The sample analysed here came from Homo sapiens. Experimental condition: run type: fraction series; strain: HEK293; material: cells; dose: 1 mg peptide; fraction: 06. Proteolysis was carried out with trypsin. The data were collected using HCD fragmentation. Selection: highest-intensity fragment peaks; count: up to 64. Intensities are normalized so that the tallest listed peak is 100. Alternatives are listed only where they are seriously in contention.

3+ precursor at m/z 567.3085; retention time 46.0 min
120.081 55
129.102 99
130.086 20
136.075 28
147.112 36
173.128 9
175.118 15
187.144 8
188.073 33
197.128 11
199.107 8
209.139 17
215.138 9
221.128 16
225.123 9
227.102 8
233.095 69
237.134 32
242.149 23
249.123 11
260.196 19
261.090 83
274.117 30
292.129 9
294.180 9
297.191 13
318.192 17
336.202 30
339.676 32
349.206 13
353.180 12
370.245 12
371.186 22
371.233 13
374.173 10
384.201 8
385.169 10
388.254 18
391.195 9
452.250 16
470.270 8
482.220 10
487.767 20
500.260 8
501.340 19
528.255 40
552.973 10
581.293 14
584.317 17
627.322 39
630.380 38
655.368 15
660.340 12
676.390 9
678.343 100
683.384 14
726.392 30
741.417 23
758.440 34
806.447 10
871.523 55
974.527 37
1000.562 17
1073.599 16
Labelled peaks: 147.112 is y1 +K, 294.180 is y2 +F, 452.250 is y4 +GT, 581.293 is y5 +E, 678.343 is y6 +P, 339.676 is y6^2, 974.527 is y9 +PAK, 487.767 is y9^2, 1073.599 is y10 +V, 655.368 is y12^2 +HV, 470.270 is y13^3 +V, 292.129 is b2 +(+43.01)-TF, 391.195 is b3 +V, 528.255 is b4 +H, 627.322 is b5 +V, 726.392 is b6 +V, 129.102 is y1-H2O, 130.086 is y1-NH3, 660.340 is y6-H2O, 274.117 is b2-H2O, 500.260 is a4, 297.191 is internal PAK, 336.202 is internal VHV, 384.201 is internal FVH, 385.169 is internal PEGT, 120.081 is imm F
Assignment: (+43.01)-TFVHVVPAKPEGTFK 0.99
Mods: carbamylation on the N-terminus; Chemical formula: C80H122N20O21; Error: -3.3 ppm; Explained intensity: 48%; Bonds covered: 10 of 14; Source protein: Large ribosomal subunit protein bL27m (MRPL27, Q9P0M9); Taxon: Homo sapiens; Stretches of unproven order: T1-F2, P7-K9, G12-T13